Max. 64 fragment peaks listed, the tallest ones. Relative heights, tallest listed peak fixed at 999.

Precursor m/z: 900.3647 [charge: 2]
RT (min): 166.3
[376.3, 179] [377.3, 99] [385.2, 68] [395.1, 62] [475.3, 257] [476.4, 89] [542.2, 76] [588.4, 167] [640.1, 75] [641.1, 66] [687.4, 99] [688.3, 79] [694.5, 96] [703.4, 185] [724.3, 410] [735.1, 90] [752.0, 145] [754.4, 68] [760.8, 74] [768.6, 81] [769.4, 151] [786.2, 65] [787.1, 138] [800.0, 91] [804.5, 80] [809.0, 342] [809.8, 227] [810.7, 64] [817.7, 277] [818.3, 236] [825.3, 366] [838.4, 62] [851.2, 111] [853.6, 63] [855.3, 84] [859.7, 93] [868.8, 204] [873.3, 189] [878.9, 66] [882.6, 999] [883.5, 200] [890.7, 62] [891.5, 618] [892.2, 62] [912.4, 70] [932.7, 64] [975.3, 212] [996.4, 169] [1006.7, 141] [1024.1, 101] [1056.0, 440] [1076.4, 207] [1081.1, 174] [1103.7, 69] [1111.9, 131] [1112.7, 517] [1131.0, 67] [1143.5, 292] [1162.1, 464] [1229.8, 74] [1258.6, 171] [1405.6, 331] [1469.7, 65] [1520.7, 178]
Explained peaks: y3 +DNF at 395.1; y4 +F at 542.2; y8 at 975.3; y9 +T at 1076.4; b4 at 724.3; b5 +T at 825.3; b6 +G at 882.6; b7 +N at 996.4; b8 +M[+15.9949] at 1143.5; b9 +D at 1258.6; b10 +F at 1405.6; b11 +D at 1520.7; y6-H2O at 786.2; p-H2O 2+ at 891.5; b6 iso1 at 883.5
First choice: [+229.1629]-YSDETGNM[+15.9949]DFDNF (0.99)
Modified residues: a TMT 6/10/11-plex tag on the N-terminus and oxidation on M8 | Elemental formula: C74[13C]4H107N16[15N]O30S | Calculated mass: 1798.7195 Da | Mass error: -2.6 ppm | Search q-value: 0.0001 | Neutral mass: 1798.715 Da | Residues whose order the peaks leave open: Y1-E4, N12-F13

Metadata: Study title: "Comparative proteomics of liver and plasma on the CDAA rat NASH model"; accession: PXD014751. Sampled organism(s): Rattus norvegicus. The sample: strain: Han Wistar (RjHan:WI); time: 12 weeks on diet; diet: CDAA and CSAA animals mixed in one TMT plex. Protease: trypsin. Which instrument and fragmentation? Orbitrap Fusion Lumos and CID. Fragment masses are of low resolution, good to about 0.5 m/z.